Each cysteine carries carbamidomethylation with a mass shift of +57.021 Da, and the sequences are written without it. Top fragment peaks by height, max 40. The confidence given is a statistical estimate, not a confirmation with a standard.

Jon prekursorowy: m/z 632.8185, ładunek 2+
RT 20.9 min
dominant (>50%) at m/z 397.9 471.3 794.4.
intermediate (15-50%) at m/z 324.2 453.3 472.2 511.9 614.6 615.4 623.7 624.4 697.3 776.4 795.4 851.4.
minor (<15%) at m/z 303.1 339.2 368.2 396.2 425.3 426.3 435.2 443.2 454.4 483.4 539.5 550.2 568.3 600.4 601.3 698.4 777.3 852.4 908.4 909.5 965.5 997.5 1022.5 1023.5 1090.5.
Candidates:
* ELGGGGPPEPAGAR [0.99]
Mods: none; Calculated mass: 1263.6208 Da; Precursor mass error: +1.3 ppm; Backbone bonds with an ion: 10 of 13; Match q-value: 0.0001; Measured neutral mass: 1263.622 Da
Peak annotations: 303.1: y3; 471.3: y5; 600.4: y6; 697.3: y7; 794.4: y8; 397.9: y8++; 851.4: y9; 426.3: y9++; 908.4: y10; 965.5: y11; 483.4: y11++; 1022.5: y12; 511.9: y12++; 1090.5: b13; 339.2: b4-H2O; 396.2: b5-H2O; 550.2: b7-H2O; 443.2: a6; 453.3: y5-H2O or b6-H2O; 776.4: b9-H2O or y8-H2O; 623.7: prec-H2O++; 472.2: y5 isotope; 698.4: y7 isotope; 795.4: y8 isotope; 852.4: y9 isotope; 909.5: y10 isotope; 1023.5: y12 isotope

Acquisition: Sample conditions: run type: standard; material: synthetic tryptic peptide pool. Fragmentation by CID; spectra measured on Orbitrap Fusion ETD. Fragments were measured at unit resolution, so match them within 0.5 m/z. These are synthetic peptides, not a digest.